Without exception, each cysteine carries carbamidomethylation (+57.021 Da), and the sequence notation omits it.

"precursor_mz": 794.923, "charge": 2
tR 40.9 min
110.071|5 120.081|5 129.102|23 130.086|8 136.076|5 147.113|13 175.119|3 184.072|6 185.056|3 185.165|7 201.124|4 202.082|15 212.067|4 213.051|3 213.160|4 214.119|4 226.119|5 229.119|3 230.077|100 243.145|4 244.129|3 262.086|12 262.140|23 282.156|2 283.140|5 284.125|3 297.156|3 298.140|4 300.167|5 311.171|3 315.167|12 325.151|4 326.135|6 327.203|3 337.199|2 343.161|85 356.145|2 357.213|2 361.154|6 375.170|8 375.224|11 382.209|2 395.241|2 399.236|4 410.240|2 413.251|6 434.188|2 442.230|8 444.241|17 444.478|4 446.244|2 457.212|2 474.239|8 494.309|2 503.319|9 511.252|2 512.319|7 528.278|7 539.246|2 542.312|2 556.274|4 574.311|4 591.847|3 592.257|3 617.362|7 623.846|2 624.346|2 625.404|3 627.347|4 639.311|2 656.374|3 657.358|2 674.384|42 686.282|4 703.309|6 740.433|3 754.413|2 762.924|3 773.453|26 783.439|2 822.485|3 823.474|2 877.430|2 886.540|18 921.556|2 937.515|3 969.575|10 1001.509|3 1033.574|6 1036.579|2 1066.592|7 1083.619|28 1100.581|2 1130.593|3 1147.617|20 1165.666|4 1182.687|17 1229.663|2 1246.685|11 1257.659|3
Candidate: NDIVNM(ox)LVGNKIDK - secure
Modifications: oxidation on M6
Formula: C67H117N19O23S
Monoisotopic mass: 1587.8290 Da
Explained intensity: 81%
From protein: Ras-related protein Rab-18 (RAB18, Q9NP72)
Location: 113-126
Observed mass: 1587.831 Da
Residues the ladder does not order: N1-D2
Fragment ions: y1 147.113, y2 262.140, y3 375.224, y4 503.319, y5 617.362, y6 674.384, y7 773.453, y8 886.540, y9 1033.574, y10 1147.617, y10^2+ 574.311, y11 1246.685, y11^2+ 623.846, b2 230.077, b3 343.161, b4 442.230, b5 556.274, b6 703.309, y1-18 129.102, y1-17 130.086, y2-18 244.129, y3-18 357.213, y6-18 656.374, y6-17 657.358, y9-64 969.575, y10-64 1083.619, y10-17 1130.593, y10-64^2+ 542.312, y11-64 1182.687, y11-17 1229.663, y11-64^2+ 591.847, b2-18 212.067, b2-17 213.051, b3-18 325.151, b3-17 326.135, b5-17 539.246, b6-64 639.311, b6-17 686.282, a2 202.082, a3 315.167, a5 528.278, p-64^2+ 762.924, IV-28 internal 185.165, DI-28 internal 201.124, IV internal 213.160, VN internal 214.119, DI internal 229.119, NK internal 243.145, NM(ox) internal 262.086, GNK internal 300.167, IVN internal 327.203, VNM(ox) internal 361.154, NM(ox)L internal 375.170, VGNK internal 399.236, GNKI internal 413.251, IVNM(ox) internal 474.239, y11^2+ M+1 624.346

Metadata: Sample: Homo sapiens. The sample: clinical group: histologically normal; time: fetal; material: testis; extract: SDS-PAGE gel protein fractionation; method: gel fractionation, LTQ Orbitrap Velos; fraction: 21. The digestion used trypsin. Fragmentation mode: HCD.